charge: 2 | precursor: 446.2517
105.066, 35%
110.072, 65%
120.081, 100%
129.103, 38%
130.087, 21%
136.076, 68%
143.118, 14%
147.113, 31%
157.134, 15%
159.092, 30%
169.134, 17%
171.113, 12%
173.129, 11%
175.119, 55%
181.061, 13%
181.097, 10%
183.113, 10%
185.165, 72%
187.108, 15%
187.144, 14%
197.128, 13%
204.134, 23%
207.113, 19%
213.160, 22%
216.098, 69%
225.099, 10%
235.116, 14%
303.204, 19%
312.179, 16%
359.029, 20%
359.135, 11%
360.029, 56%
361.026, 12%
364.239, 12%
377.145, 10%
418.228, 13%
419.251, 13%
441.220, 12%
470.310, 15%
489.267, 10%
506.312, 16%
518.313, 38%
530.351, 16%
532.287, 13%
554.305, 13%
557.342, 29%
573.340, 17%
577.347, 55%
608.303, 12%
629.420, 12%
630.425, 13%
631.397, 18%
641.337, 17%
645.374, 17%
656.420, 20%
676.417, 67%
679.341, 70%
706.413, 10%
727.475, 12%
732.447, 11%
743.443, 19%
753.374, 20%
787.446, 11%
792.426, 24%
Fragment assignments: {"y1-H2O": 129.103, "y1-NH3": 130.087, "y1": 147.113, "imm W": 159.092, "a2": 185.165, "y2-NH3": 187.108, "y2": 204.134, "b2": 213.160, "y3": 303.204, "internal AW(kyn)D": 377.145, "y4": 418.228, "y5": 608.303, "y6": 679.341, "y7": 792.426}
Ranked matches:
1. VLAW(kyn)DVGK [90%]
Molecular formula: C41H66N10O12 | Calculated mass: 890.4862 Da | Error: +3.0 ppm | Intensity explained: 25% | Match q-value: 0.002 | Order taken from the database: none

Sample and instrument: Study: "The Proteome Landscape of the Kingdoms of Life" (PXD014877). Recorded for this sample: organism: Gallus gallus; fraction: high-pH fraction 7. The peptides come from proteins digested with trypsin. Tandem mass spectra were obtained on Q Exactive by means of HCD fragmentation.